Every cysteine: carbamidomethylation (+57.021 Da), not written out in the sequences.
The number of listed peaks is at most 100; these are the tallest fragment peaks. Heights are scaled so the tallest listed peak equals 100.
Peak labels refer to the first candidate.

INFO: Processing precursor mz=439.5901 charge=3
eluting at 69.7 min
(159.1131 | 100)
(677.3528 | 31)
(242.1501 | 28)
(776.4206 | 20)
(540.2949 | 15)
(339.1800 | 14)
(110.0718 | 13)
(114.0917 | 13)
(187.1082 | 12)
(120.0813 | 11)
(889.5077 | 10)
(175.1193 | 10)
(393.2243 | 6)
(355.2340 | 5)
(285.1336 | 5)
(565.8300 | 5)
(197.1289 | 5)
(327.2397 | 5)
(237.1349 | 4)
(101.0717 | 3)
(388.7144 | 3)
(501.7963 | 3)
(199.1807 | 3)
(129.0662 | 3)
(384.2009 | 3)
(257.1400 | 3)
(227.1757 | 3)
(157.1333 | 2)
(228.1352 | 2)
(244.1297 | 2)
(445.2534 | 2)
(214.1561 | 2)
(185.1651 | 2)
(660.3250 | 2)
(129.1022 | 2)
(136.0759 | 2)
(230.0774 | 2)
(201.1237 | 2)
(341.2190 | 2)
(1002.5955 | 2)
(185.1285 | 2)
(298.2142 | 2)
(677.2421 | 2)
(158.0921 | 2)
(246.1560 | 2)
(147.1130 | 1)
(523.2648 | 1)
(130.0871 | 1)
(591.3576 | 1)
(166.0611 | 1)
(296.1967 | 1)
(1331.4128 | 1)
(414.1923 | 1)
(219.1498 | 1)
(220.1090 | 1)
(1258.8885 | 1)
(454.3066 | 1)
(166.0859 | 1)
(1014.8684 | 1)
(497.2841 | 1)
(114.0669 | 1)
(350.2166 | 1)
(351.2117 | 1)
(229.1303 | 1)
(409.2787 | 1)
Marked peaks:
175.1193,y1
246.1560,y2
393.2243,y3
540.2949,y4
677.3528,y5
339.1800,y5²⁺
776.4206,y6
388.7144,y6²⁺
889.5077,y7
445.2534,y7²⁺
1002.5955,y8
501.7963,y8²⁺
565.8300,y10²⁺
187.1082,b2
244.1297,b3
158.0921,y1-NH3
229.1303,y2-NH3
523.2648,y4-NH3
660.3250,y5-NH3
159.1131,a2
101.0717,internal GA-CO
129.0662,internal GA
157.1333,internal AL-CO
185.1285,internal AL
199.1807,internal LL-CO
227.1757,internal LL
228.1352,internal VGA
237.1349,internal VH
242.1501,internal GAL
257.1400,internal HF-CO
285.1336,internal HF
298.2142,internal ALL
341.2190,internal VGAL
350.2166,internal LVH
355.2340,internal GALL
384.2009,internal VHF
497.2841,internal LVHF
110.0718,imm H
120.0813,imm F
Best match: SVGALLVHFFAR
Est. probability: 99%
PTMs: none; Precursor mass error: +6.4 ppm; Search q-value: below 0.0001; Observed mass: 1315.748 Da

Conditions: Proteolysis: trypsin. The technique used to fragment the peptides was HCD.